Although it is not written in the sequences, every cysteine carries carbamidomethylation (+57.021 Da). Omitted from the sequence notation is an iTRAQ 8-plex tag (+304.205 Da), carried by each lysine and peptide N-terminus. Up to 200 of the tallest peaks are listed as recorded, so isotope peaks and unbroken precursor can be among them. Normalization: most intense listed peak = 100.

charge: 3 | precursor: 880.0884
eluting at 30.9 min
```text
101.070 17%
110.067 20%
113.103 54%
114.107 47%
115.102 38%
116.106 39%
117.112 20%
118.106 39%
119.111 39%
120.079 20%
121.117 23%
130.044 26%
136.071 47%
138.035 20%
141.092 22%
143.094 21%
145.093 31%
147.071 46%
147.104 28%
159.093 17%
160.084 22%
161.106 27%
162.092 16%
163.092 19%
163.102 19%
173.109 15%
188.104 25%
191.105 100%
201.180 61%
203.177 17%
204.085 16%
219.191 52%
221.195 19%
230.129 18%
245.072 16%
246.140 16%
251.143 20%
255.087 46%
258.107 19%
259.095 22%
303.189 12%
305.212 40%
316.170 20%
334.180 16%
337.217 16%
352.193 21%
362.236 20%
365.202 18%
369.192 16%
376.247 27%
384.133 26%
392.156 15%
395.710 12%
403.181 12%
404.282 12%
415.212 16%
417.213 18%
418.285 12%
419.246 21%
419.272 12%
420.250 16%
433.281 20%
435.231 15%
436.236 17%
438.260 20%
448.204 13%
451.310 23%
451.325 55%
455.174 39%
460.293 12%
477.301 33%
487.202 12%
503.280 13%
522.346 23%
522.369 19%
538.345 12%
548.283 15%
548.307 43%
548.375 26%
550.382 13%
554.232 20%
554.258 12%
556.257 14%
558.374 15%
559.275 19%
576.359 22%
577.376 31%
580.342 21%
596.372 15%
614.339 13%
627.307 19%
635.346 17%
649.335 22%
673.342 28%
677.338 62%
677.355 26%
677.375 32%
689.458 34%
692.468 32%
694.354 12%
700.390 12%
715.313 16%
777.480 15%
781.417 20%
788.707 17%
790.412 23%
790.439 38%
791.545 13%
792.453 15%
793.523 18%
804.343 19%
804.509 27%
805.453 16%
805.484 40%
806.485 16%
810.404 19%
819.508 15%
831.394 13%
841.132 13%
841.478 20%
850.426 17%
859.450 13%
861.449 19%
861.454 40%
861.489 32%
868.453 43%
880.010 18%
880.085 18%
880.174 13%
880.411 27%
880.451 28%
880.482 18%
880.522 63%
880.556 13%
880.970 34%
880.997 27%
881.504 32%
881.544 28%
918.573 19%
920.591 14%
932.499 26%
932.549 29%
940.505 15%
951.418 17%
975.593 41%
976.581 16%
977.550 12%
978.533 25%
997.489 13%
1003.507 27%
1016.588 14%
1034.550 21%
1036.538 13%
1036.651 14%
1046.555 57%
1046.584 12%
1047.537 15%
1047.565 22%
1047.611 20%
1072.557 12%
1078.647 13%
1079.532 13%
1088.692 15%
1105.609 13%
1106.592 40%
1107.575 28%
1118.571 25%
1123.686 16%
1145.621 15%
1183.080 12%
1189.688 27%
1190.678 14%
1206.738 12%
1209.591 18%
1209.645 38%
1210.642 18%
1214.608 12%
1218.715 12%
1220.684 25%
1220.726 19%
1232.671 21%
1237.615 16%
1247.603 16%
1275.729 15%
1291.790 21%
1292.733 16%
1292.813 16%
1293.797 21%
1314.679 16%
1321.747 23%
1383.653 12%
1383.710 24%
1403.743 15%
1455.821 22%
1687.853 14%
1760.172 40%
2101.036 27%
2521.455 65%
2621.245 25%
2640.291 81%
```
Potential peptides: {"NEELAANYLLDHM(ox)HEFDEQ": "fairly high"}
Modifications: oxidation on M13; Theoretical neutral mass: 2637.1960 Da; Precursor error: +17.9 ppm; Intensity explained: 16%; Backbone bonds with an ion: 9 of 18; Residues the ladder does not order: N1-E2, L9-H12, M13-E15, F16-Q19
Annotation: [(715.313, "y11^2"), (548.307, "b2"), (677.338, "b3"), (790.412, "b4"), (861.454, "b5"), (932.499, "b6"), (1046.555, "b7"), (1209.591, "b8"), (1687.853, "b12"), (2101.036, "b15"), (258.107, "y2-18"), (259.095, "y2-17"), (649.335, "a3"), (101.070, "imm. Q"), (305.212, "whole tag"), (113.103, "reporter"), (114.107, "reporter"), (115.102, "reporter"), (116.106, "reporter"), (117.112, "reporter"), (118.106, "reporter"), (119.111, "reporter"), (121.117, "reporter"), (1047.565, "b7 13C")]

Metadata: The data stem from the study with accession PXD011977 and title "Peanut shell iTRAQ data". The specimen is from Arachis hypogaea. Proteolysis: trypsin. Instrument = TripleTOF 5600.